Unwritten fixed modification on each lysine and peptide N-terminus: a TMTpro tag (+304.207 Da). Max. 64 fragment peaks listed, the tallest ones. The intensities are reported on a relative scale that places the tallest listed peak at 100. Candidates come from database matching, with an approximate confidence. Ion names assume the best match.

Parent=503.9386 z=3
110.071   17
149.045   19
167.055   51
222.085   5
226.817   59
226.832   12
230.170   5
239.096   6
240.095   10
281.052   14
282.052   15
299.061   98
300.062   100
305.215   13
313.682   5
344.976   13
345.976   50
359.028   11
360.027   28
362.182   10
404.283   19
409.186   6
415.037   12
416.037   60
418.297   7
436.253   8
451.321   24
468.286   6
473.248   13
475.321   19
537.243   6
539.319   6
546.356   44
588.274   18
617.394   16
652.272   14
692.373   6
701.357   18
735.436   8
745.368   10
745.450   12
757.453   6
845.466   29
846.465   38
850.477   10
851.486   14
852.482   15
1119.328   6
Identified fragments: y3 +SM[Oxidation]R at 409.19, y4 +Q at 537.24, y5 +D at 652.27, b1 +V at 404.28, b2 +A at 475.32, b3 +A at 546.36, b4 +A at 617.39, b5 +Q at 745.45, y4-CH4SO at 473.25, y5-CH4SO at 588.27, y6-CH4SO at 701.36, intact tag at 305.22
Sequence: VAAAQLDQSM[Oxidation]R (confidence 90%)
Modifications: oxidation on M10
Formula: C56[13C]7H109N17[15N]2O21S
Precursor mass error: -0.1 ppm
Intensity explained: 20%
Backbone bonds with an ion: 8 of 10
Protein: Lipoprotein (Bd3129, Q6MIM5)
Location: 67-77
Protein's organism: Bdellovibrio bacteriovorus

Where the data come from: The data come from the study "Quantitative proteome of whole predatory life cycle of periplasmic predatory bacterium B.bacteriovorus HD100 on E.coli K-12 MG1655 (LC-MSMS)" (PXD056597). Derived from Bdellovibrio bacteriovorus HD100. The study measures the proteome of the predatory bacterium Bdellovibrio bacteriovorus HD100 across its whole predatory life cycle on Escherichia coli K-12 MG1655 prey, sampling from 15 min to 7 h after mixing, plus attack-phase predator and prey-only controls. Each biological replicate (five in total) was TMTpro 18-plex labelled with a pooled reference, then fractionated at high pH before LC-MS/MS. Recorded for this sample: strain: HD100 and K-12 MG1655; material: cell pellet; genotype: wild type; medium: Ca/HEPES buffer. Protease: trypsin. Measurements were performed with Orbitrap Fusion Lumos as the instrument.